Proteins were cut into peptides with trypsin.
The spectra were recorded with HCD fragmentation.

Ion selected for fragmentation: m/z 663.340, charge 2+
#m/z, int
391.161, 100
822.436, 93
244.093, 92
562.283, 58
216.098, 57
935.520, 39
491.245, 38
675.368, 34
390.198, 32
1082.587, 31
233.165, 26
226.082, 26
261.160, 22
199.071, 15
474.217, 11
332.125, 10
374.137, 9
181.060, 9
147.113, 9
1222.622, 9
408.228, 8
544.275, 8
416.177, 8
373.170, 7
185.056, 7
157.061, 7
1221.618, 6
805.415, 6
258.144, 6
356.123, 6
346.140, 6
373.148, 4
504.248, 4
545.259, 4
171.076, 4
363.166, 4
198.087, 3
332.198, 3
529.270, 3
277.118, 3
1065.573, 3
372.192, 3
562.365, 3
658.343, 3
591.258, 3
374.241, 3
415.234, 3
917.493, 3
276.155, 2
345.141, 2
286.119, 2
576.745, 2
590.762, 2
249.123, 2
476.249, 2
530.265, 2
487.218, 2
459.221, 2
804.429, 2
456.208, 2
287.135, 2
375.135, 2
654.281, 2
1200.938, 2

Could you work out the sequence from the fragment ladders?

Precursor m/z = 663.340, charge = 2+, neutral mass = 1324.665 Da.

The y series is read from the C-terminus and starts from water plus a proton (19.018):
y1 147.113: +128.095 = K
y2 276.155: +129.042 = E
y3 390.198: +114.043 = N
y4 491.245: +101.047 = T
y5 562.283: +71.038 = A
y6 675.368: +113.085 = L/I
y7 822.436: +147.068 = F
y8 935.520: +113.084 = L/I
y9 1082.587: +147.067 = F
Beyond the last y ion, up to the whole peptide (MH+): 243.09 = a mass that would fit D + Q, or E + N, or G + W

Reading the b ions from the N-terminus, with a proton (1.007) as the start:
b2 244.093: +243.086 = a mass that would fit D + Q, or E + N, or G + W
b3 391.161: +147.068 = F
b4 504.248: +113.087 = L/I

Together the steps give [243.086]FLFLATNEK, with each open stretch written as its mass. Read L as L or I.

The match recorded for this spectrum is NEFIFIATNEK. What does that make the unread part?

- NE: calculated 243.086, observed 243.086
The peptide's calculated mass is 1324.666 Da.

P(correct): 0.99
Identified fragments: {"147.11": "y_1+", "216.10": "a_2+", "226.08": "b_2-H2O+", "233.17": "int FI-CO", "244.09": "b_2+", "249.12": "int EF-CO", "258.14": "y_2-H2O+", "261.16": "int FI", "276.16": "y_2+", "277.12": "int EF", "287.14": "int ATN", "332.20": "int FIA", "345.14": "int TNE", "363.17": "a_3+", "372.19": "y_3-H2O+", "373.15": "b_3-H2O+", "373.17": "y_3-NH3+", "374.14": "b_3-NH3+", "374.24": "int IFI", "390.20": "y_3+", "391.16": "b_3+", "408.23": "int FIF", "416.18": "int ATNE", "474.22": "y_4-NH3+", "476.25": "a_4+", "487.22": "b_4-NH3+", "491.25": "y_4+", "504.25": "b_4+", "544.28": "y_5-H2O+", "545.26": "y_5-NH3+", "562.28": "y_5+", "658.34": "y_6-NH3+", "675.37": "y_6+", "804.43": "y_7-H2O+", "805.42": "y_7-NH3+", "822.44": "y_7+", "935.52": "y_8+", "1082.59": "y_9+"}